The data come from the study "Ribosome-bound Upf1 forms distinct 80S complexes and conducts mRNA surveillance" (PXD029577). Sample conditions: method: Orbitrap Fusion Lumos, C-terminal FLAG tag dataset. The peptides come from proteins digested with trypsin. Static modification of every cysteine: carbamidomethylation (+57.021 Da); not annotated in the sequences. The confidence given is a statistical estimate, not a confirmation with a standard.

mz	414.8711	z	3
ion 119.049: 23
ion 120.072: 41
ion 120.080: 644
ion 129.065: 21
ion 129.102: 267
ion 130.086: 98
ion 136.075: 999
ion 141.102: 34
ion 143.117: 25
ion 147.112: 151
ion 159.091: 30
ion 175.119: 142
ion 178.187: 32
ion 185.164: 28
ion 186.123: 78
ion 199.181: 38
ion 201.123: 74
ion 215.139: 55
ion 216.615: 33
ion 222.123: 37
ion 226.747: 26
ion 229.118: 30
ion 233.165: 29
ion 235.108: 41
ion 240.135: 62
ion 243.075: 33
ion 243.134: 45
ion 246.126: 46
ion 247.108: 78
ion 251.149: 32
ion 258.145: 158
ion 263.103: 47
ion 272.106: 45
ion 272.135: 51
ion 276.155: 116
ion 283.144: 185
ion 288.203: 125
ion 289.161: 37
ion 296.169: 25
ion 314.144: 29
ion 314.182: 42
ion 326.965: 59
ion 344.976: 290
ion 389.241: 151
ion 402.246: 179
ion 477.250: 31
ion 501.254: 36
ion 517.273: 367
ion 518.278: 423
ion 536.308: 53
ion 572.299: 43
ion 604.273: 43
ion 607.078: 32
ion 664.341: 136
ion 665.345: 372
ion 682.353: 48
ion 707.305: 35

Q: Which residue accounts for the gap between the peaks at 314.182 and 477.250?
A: gap=163.068; residue=tyrosine (Y); residue mass=163.063

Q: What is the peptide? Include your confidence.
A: GKQYDDFLEK (prob. 0.99)

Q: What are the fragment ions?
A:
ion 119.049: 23 none
ion 120.072: 41 none
ion 120.080: 644 imm F
ion 129.065: 21 none
ion 129.102: 267 y1-H2O
ion 130.086: 98 y1-NH3
ion 136.075: 999 imm Y
ion 141.102: 34 none
ion 143.117: 25 none
ion 147.112: 151 y1
ion 159.091: 30 none
ion 175.119: 142 none
ion 178.187: 32 none
ion 185.164: 28 none
ion 186.123: 78 b2
ion 199.181: 38 none
ion 201.123: 74 none
ion 215.139: 55 internal-LE-CO
ion 216.615: 33 none
ion 222.123: 37 none
ion 226.747: 26 none
ion 229.118: 30 none
ion 233.165: 29 none
ion 235.108: 41 internal-DF-CO
ion 240.135: 62 none
ion 243.075: 33 none
ion 243.134: 45 internal-LE
ion 246.126: 46 none
ion 247.108: 78 none
ion 251.149: 32 none
ion 258.145: 158 y2-H2O
ion 263.103: 47 internal-DF
ion 272.106: 45 none
ion 272.135: 51 none
ion 276.155: 116 y2
ion 283.144: 185 none
ion 288.203: 125 none
ion 289.161: 37 none
ion 296.169: 25 b3-H2O
ion 314.144: 29 none
ion 314.182: 42 b3
ion 326.965: 59 none
ion 344.976: 290 none
ion 389.241: 151 y3
ion 402.246: 179 none
ion 477.250: 31 b4
ion 501.254: 36 none
ion 517.273: 367 none
ion 518.278: 423 none
ion 536.308: 53 y4
ion 572.299: 43 none
ion 604.273: 43 none
ion 607.078: 32 none
ion 664.341: 136 none
ion 665.345: 372 none
ion 682.353: 48 none
ion 707.305: 35 b6

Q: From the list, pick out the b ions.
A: b2, b3, b4 and b6.

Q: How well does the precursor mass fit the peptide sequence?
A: Referenced to the computed m/z of 414.8715, the error is -1.1 ppm.